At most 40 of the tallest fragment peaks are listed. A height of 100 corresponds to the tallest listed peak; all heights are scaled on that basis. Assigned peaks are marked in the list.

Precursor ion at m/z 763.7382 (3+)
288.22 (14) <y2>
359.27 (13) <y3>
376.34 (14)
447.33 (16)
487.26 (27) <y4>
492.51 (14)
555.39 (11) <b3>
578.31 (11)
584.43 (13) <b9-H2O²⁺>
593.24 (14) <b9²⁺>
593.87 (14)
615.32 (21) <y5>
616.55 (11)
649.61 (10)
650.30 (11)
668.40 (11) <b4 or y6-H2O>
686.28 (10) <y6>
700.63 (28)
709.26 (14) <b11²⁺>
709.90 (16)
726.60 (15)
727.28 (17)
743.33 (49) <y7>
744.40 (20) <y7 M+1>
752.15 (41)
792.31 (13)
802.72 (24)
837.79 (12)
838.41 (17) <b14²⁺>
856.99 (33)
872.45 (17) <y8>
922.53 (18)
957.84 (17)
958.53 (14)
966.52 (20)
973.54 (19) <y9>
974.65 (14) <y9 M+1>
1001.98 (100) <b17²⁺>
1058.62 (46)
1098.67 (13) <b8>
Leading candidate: (+229.16)-LVILDEADSMTEGAQQALR (confident, 99%)
PTMs: a TMT 6/10/11-plex tag on the N-terminus
Elemental formula: C94[13C]4H166N25[15N]O34S
Share of listed intensity explained: 49%
Bonds covered: 11 of 18
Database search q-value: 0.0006
Neutral mass: 2288.193 Da
Residues whose order the peaks leave open: L1-I3, L4-D8, L18-R19

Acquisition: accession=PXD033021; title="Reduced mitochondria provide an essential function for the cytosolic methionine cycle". Material from Paratrimastix pyriformis was analysed. Recorded for this sample: material: cells; tmt channels: differential centrifugation subcellular fractions (LOPIT). The peptides come from proteins digested with trypsin. Acquisition details: instrument Orbitrap Fusion, fragmentation CID. Low-resolution MS/MS; allow 0.5 m/z on fragment masses.